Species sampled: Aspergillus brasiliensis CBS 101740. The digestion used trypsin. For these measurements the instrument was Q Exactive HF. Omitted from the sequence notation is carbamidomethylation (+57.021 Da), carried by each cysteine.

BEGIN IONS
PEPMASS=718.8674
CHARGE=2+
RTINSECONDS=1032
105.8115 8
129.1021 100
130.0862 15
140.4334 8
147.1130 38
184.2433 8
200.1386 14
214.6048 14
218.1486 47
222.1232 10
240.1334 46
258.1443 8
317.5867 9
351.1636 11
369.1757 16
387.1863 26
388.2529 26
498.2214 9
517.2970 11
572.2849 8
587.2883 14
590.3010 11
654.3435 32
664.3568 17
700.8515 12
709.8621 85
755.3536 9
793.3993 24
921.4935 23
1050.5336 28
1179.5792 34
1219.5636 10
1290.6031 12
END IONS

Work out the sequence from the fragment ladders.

The precursor at m/z 718.8674, charge 2+, has a neutral mass of 1435.720 Da.

y series, read from the C-terminus, starting from water plus a proton (19.018):
y1 147.1130: +128.0952 = K
y2 218.1486: +71.0356 = A
y4 388.2529: +170.1043 = a gap that fits A + V, or G + L/I (order open)
y5 517.2970: +129.0441 = E
y6 664.3568: +147.0598 = F
y7 793.3993: +129.0425 = E
y8 921.4935: +128.0942 = K
y9 1050.5336: +129.0401 = E
y10 1179.5792: +129.0456 = E
Delta mass, final y ion to intact peptide (MH+): 257.15 = a gap that fits E + K, or R + T (order open)

b ladder, read from the N-terminal end, beginning with a proton (1.007):
b2 258.1443: +257.1370 = a gap that fits E + K, or R + T (order open)
b3 387.1863: +129.0420 = E
b? 1219.5636: +832.3773 = residues left unassigned
b? 1290.6031: +71.0395 = A
Last b ion to whole peptide (MH+, less water): 128.11 = K

Sequence with mass gaps: <gap 257.1370>EEKEFE<gap 170.1043>AK.

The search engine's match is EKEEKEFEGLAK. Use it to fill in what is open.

257.1370: EK, 257.138 by calculation
170.1043: GL, 170.106 by calculation
Whole peptide: calculated 1435.719 Da, measured 1435.720.

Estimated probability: 0.99
Fragment assignments: 129.10 (y1-H2O) | 130.09 (y1-NH3) | 147.11 (y1) | 200.14 (y2-H2O) | 218.15 (y2) | 240.13 (b2-H2O) | 258.14 (b2) | 369.18 (b3-H2O) | 387.19 (b3) | 388.25 (y4) | 498.22 (b4-H2O) | 517.30 (y5) | 590.30 (y10++) | 654.34 (y11++) | 664.36 (y6) | 709.86 (precursor-H2O++) | 755.35 (b6-H2O) | 793.40 (y7) | 921.49 (y8) | 1050.53 (y9) | 1179.58 (y10) | 1219.56 (b10) | 1290.60 (b11)